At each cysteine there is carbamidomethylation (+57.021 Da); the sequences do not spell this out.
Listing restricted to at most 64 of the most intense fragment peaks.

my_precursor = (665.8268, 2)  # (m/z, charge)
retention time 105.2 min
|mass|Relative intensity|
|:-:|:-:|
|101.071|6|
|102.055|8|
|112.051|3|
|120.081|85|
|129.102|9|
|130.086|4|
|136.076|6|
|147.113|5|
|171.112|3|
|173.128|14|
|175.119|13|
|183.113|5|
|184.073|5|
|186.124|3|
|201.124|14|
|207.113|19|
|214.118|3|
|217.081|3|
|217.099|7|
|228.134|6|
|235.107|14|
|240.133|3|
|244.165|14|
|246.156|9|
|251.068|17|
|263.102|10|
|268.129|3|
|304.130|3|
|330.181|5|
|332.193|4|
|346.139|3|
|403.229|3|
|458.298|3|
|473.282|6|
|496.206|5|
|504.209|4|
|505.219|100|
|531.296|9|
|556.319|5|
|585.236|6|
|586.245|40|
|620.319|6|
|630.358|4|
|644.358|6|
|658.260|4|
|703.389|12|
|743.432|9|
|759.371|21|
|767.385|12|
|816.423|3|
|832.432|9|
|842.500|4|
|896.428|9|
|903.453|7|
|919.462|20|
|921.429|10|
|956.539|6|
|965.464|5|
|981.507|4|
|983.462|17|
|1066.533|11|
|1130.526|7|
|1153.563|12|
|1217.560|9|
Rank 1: ISFSEFM[+15.9949]NLAR
Match probability: 0.99
PTMs: oxidation on M7 | Elemental formula: C59H91N15O18S | Calculated mass: 1329.6387 Da | Error: +0.2 ppm | Bonds covered: 9 of 10 | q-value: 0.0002 | Protein's organism: Chlorella vulgaris | Order not shown by the fragments: N8-L9
Fragment annotation: 102.055 imm E | 120.081 imm F | 173.128 a2 | 175.119 y1 | 183.113 b2-H2O | 201.124 b2 | 246.156 y2 | 330.181 b3-H2O | 473.282 y4 | 556.319 y5-CH4SO | 620.319 y5 | 703.389 y6-CH4SO | 767.385 y6 | 832.432 y7-CH4SO | 896.428 y7 | 919.462 y8-CH4SO | 983.462 y8 | 1066.533 y9-CH4SO | 1130.526 y9 | 1153.563 y10-CH4SO | 1217.560 y10

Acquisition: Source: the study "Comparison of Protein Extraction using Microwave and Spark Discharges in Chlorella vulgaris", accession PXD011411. Taxonomy: Chlorella vulgaris. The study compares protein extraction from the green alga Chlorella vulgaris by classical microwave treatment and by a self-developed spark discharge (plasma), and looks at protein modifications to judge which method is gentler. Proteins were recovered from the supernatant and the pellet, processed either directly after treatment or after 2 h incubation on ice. Experimental condition: material: whole cells; treatment: spark discharge; extract: pellet; time: directly processed. The proteins had been digested by trypsin. The instrument in this experiment was Q Exactive; ions were fragmented by HCD.